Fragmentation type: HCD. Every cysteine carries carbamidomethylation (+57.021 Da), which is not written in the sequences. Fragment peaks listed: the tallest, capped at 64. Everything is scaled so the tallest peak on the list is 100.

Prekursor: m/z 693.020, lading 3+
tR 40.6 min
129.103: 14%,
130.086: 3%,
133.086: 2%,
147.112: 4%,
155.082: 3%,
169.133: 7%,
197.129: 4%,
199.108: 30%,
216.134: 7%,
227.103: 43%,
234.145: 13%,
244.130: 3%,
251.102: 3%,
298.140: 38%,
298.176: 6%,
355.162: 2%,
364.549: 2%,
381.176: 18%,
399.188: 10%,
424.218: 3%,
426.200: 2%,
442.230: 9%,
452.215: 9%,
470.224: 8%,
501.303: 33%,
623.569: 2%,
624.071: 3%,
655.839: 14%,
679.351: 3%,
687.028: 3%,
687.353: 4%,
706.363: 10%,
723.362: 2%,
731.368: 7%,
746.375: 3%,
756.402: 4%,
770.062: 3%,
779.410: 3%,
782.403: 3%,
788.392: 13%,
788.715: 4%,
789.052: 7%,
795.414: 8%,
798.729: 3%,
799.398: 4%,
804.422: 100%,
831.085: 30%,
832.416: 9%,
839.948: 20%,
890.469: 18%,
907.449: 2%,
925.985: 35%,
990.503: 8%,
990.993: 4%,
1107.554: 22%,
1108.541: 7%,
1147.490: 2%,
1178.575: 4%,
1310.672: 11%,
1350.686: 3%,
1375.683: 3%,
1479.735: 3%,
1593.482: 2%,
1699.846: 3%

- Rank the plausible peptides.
    PEATAPVTPSRPEGGEPGLSK, strong

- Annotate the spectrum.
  [(129.103, "y1-H2O"), (130.086, "y1-NH3"), (147.112, "y1"), (155.082, "int. PG"), (169.133, "int. PV-CO"), (197.129, "int. PV"), (199.108, "a2"), (216.134, "y2-H2O"), (227.103, "b2"), (234.145, "y2"), (244.130, "int. ATA"), (298.140, "b3"), (298.176, "int. PVT"), (381.176, "b4-H2O"), (399.188, "b4"), (442.230, "a5"), (452.215, "b5-H2O"), (470.224, "b5"), (501.303, "y5"), (655.839, "y13++"), (687.353, "prec-NH3+++"), (706.363, "y14++"), (795.414, "y16-H2O++"), (804.422, "y16++"), (839.948, "y17++"), (890.469, "y18++"), (925.985, "y19++"), (990.503, "y20++"), (1310.672, "y13")]